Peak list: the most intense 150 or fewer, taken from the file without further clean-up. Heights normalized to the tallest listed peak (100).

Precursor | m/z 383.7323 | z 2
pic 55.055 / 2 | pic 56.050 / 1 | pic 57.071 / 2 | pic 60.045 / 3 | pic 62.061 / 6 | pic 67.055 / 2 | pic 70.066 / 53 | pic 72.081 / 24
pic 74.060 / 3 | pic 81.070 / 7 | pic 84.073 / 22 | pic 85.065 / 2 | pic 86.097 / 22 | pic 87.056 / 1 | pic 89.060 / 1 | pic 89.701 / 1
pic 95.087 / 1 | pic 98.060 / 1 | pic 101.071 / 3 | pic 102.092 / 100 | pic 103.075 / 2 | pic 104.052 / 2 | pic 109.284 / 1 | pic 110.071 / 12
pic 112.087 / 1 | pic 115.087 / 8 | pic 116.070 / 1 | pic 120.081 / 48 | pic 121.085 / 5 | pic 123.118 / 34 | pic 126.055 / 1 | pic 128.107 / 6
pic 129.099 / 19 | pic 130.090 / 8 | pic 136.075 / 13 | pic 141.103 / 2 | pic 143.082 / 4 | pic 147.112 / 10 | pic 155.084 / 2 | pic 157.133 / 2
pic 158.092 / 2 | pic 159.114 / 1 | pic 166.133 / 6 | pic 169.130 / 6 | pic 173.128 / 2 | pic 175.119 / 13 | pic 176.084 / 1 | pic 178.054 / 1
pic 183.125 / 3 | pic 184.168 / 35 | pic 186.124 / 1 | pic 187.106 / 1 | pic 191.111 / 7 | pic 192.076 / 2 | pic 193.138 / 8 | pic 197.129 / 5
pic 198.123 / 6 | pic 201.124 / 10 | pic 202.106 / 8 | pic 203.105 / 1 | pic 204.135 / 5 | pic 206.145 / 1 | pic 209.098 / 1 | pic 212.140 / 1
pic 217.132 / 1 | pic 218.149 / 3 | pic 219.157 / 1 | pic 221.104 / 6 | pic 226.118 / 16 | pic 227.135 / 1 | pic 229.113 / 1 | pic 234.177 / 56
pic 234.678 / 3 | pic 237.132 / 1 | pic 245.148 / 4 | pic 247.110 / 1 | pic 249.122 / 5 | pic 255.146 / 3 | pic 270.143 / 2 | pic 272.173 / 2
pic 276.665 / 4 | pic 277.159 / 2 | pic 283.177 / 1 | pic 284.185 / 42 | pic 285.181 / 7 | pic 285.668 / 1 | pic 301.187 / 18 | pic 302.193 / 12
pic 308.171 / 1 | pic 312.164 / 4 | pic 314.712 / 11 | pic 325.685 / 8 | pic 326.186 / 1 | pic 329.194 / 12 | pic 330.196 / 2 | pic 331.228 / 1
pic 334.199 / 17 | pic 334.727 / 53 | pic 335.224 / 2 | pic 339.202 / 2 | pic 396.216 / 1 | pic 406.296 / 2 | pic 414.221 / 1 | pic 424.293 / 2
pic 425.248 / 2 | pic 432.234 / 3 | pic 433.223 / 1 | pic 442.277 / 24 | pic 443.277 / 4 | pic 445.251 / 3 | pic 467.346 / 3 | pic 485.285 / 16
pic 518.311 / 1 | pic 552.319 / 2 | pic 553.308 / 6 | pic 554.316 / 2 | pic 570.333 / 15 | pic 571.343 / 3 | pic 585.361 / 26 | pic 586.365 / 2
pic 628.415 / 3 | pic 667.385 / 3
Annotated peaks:
175.119	y1 +R
272.173	y2 +P
329.194	y3 +G
442.277	y4 +L
570.333	y5 +Q
285.668	y5^2+
667.385	y6 +P
334.199	y6^2+
197.129	b2 +VP
158.092	y1-NH3
255.146	y2-NH3
312.164	y3-NH3
425.248	y4-NH3
553.308	y5-NH3
277.159	y5-NH3^2+
325.685	y6-NH3^2+
339.202	internal PQL
70.066	Imm-P
72.081	Imm-V
86.097	Imm-L/I
101.071	Imm-Q
112.087	Imm-R-NH3
326.186	y6-NH3^2+ iso1
330.196	y3 iso1
443.277	y4 iso1
554.316	y5-NH3 iso1
Possible peptides:
1. VPQLGPR [very strong]
PTMs: none
Formula: C34H59N11O9
Monoisotopic mass: 765.4497 Da
Intensity explained: 23%
Organism: Mus musculus
Observed mass: 765.450 Da

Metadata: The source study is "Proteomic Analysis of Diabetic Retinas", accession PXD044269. Sampled organism(s): Mus musculus. The sample: strain: C57BL/6J; material: retina; extract: global proteome (no glycan enrichment). Protease: trypsin. Recorded on LTQ Orbitrap Velos.